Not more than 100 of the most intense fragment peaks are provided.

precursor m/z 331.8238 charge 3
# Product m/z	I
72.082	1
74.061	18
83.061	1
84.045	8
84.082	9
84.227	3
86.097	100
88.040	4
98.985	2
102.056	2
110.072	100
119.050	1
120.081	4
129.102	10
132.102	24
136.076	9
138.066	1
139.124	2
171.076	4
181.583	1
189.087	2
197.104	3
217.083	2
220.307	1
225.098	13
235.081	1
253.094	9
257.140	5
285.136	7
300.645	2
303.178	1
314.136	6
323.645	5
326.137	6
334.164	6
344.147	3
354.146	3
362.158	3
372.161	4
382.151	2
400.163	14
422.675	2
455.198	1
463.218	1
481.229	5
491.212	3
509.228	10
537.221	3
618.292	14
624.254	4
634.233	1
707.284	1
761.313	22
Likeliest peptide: HSHFHDTL (prob. 0.99)
Modifications: none; Elemental formula: C44H60N14O13; Precursor mass error: +3.2 ppm; Bond coverage: 6 of 7; Source protein: Zinc transporter ZIP6 (SLC39A6, Q13433); Precursor neutral mass: 992.450 Da; Stretches of unproven order: H1-S2
Fragment annotation:
- 74.061: T immonium
- 86.097: L/I immonium
- 88.040: D immonium
- 110.072: H immonium
- 120.081: F immonium
- 132.102: y1
- 181.583: b3++
- 189.087: int DT-CO
- 197.104: a2
- 217.083: int DT
- 225.098: b2
- 253.094: int HD
- 257.140: int HF-CO
- 285.136: int HF
- 323.645: b5++
- 334.164: a3
- 344.147: b3-H2O
- 362.158: b3
- 400.163: int FHD
- 422.675: b7-H2O++
- 481.229: a4
- 491.212: b4-H2O
- 509.228: b4
- 537.221: int HFHD
- 761.313: b6

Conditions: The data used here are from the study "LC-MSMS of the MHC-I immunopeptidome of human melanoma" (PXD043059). The sample material stems from Homo sapiens. The study maps the MHC class I immunopeptidome of human melanoma to identify tumor antigens for immunotherapy. HLA class I-bound peptides were immunopurified and sequenced by LC-MS/MS, and the peptides were identified against sample-specific databases built from RNA-sequencing. The deposited runs come from several melanoma samples (cell lines or tumor tissues), each injected once or twice, with no treatment groups. Sample details: extract: MHC class I immunoprecipitated peptides. A protease was not used on the sample before the peptides were measured. These spectra were measured on orbitrap.